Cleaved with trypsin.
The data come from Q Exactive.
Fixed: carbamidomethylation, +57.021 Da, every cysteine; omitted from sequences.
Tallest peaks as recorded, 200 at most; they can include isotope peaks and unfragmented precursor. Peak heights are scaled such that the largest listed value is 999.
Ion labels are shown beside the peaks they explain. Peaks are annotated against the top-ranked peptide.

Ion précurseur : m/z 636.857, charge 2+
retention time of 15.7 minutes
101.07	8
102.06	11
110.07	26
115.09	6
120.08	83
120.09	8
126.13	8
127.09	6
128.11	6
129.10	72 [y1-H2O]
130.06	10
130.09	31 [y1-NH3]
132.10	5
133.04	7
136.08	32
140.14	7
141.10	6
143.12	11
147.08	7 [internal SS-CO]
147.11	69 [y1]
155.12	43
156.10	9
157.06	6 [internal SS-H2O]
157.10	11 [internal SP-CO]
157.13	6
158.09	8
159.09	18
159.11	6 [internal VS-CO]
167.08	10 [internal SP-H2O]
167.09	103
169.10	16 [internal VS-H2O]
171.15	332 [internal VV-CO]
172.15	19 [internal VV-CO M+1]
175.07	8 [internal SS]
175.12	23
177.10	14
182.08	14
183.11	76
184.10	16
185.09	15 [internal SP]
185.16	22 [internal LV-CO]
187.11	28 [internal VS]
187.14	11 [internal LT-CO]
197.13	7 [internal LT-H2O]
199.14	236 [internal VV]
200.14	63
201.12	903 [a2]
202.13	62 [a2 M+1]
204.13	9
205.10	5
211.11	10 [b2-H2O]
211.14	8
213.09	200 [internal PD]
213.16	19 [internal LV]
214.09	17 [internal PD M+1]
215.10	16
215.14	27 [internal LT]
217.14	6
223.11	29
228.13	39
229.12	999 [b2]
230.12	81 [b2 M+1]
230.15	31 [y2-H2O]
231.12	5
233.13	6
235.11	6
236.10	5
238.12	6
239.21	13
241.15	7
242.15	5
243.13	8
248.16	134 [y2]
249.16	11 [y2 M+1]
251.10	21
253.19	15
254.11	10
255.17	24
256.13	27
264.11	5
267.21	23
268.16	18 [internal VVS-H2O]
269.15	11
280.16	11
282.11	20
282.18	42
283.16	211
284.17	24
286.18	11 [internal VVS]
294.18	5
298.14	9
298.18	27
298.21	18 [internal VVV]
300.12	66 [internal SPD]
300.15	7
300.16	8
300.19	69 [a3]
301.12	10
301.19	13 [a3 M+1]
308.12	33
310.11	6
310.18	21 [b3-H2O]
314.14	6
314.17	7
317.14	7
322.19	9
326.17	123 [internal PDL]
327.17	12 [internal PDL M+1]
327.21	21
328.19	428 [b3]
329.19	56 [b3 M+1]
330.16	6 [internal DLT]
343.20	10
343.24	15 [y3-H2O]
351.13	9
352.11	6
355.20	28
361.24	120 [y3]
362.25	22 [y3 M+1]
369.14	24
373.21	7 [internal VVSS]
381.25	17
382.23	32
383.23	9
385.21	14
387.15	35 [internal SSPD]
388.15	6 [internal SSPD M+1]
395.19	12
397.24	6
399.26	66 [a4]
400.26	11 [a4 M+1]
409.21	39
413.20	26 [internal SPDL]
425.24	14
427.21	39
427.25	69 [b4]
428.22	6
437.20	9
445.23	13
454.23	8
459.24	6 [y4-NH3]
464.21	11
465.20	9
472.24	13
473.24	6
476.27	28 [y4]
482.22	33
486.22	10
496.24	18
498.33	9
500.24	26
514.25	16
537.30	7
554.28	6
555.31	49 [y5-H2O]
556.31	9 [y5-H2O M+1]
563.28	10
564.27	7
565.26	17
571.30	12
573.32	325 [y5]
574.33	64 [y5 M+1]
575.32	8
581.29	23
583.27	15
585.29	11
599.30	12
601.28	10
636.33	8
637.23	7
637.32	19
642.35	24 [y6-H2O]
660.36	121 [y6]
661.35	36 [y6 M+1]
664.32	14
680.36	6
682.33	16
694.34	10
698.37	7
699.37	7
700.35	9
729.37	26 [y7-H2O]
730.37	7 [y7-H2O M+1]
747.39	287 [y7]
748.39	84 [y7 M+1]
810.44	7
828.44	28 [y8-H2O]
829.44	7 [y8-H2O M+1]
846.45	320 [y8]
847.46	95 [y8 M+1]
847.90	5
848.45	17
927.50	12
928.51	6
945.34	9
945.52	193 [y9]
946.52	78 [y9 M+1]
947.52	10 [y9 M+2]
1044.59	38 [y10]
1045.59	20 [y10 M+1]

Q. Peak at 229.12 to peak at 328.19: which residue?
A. A gap of 99.07 fits valine (V), residue mass 99.07.

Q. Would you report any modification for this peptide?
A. Yes, modified as follows: deamidation on N1.

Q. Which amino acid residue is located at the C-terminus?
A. K (lysine).

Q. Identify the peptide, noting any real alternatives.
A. N[+0.9840]LVVVSSPDLTK (confident, 98%)

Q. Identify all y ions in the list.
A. y1, y2, y3, y4, y5, y6, y7, y8, y9 and y10.

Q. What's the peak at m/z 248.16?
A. That peak, m/z 248.16, is y2: the last 2 residues (TK), charge 1+.

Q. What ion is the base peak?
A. m/z: 229.12 | Ion: b2 | Description: the first 2 residues (NL), charge 1+

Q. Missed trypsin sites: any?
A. None were missed.